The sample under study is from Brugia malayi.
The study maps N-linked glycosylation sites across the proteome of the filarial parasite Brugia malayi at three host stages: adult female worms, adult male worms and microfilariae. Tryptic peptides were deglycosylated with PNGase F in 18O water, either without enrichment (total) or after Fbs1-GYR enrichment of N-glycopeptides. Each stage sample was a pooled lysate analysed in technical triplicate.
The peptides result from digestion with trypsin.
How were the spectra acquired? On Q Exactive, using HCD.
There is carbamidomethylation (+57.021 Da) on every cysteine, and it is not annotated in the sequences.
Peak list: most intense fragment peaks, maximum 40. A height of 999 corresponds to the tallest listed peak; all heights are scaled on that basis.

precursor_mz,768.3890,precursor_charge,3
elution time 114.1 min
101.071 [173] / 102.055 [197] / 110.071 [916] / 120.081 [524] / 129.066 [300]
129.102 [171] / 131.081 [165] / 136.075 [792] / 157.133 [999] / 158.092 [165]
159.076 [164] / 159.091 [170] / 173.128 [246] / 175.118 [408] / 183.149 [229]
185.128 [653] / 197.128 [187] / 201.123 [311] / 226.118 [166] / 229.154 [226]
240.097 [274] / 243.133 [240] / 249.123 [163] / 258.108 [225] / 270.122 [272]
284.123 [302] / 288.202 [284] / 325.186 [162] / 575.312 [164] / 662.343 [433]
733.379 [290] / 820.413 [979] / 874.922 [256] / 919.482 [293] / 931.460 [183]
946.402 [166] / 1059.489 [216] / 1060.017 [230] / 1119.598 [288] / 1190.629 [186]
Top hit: ALEQLEEYHASLVSASSAELR
Posterior probability: 0.99
Formula: C99H159N27O36 | Calculated mass: 2302.1441 Da | Explained intensity: 75% | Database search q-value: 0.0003 | From protein: BMA-DLG-1 (Bma-dlg-1, A0A0I9N4K6) | Residues: 12-32 | Species: Brugia malayi | Order taken from the database: A1-L2, E3-Q4, E6-H9, S11-L12, S17-E19
Explained peaks:
101.071 [173] (imm(Q)) / 102.055 [197] (imm(E)) / 110.071 [916] (imm(H)) / 120.081 [524] (none) / 129.066 [300] (none)
129.102 [171] (none) / 131.081 [165] (internal-AS-CO) / 136.075 [792] (imm(Y)) / 157.133 [999] (a2) / 158.092 [165] (y1-NH3)
159.076 [164] (internal-AS) / 159.091 [170] (none) / 173.128 [246] (internal-SL-CO) / 175.118 [408] (y1) / 183.149 [229] (none)
185.128 [653] (b2) / 197.128 [187] (none) / 201.123 [311] (internal-SL) / 226.118 [166] (none) / 229.154 [226] (none)
240.097 [274] (internal-EQ-H2O) / 243.133 [240] (internal-LE) / 249.123 [163] (none) / 258.108 [225] (internal-EQ) / 270.122 [272] (none)
284.123 [302] (none) / 288.202 [284] (y2) / 325.186 [162] (none) / 575.312 [164] (y5) / 662.343 [433] (y6)
733.379 [290] (y7) / 820.413 [979] (y8) / 874.922 [256] (y16^2+) / 919.482 [293] (y9) / 931.460 [183] (y17^2+)
946.402 [166] (none) / 1059.489 [216] (none) / 1060.017 [230] (y19^2+) / 1119.598 [288] (y11) / 1190.629 [186] (y12)